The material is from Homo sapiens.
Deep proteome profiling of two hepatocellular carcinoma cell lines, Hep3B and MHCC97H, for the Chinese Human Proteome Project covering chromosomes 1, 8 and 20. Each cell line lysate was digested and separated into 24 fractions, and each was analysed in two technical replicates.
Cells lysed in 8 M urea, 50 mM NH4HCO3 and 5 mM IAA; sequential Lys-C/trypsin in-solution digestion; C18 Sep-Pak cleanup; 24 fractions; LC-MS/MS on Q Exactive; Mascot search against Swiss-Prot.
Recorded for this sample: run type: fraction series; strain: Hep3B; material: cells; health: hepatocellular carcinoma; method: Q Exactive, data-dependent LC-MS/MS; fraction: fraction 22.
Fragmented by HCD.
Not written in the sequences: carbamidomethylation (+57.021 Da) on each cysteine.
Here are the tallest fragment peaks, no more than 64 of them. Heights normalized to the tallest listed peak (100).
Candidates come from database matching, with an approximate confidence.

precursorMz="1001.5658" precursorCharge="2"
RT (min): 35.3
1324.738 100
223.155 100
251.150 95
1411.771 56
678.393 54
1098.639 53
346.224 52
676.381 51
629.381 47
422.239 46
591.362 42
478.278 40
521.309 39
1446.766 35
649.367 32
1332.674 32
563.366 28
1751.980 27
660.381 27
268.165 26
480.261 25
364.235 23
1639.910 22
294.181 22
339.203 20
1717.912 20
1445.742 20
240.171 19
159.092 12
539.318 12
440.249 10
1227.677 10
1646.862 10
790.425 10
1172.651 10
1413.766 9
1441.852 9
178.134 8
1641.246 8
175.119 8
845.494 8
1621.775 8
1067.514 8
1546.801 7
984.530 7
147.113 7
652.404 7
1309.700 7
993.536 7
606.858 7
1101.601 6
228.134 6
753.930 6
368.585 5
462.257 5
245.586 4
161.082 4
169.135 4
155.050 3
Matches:
1) HILNISPPLNLNPVWFK (high, 99%)
Molecular formula: C97H148N24O22
Calculated monoisotopic mass: 2001.1200 Da
Intensity explained: 63%
Bonds covered: 11 of 16
Source protein: Hydroxysteroid dehydrogenase-like protein 2 (HSDL2, Q6YN16)
Protein's organism: Homo sapiens
Stretches of unproven order: H1-I2, P8-L11, P13-V14
Marked peaks: y1 = 147.113; y2 = 294.181; y3 = 480.261; y5 = 676.381; y6 = 790.425; y10 = 1227.677; y11 = 1324.738; y12 = 1411.771; y15 = 1751.980; b2 = 251.150; b3 = 364.235; b4 = 478.278; b5 = 591.362; b6 = 678.393; b11^2+ = 606.858; y13-18^2+ = 753.930; b3-18 = 346.224; b6-18 = 660.381; a2 = 223.155; a5 = 563.366; LN internal = 228.134; PPLN internal = 422.239; PPLNLN internal = 649.367; immonium W = 159.092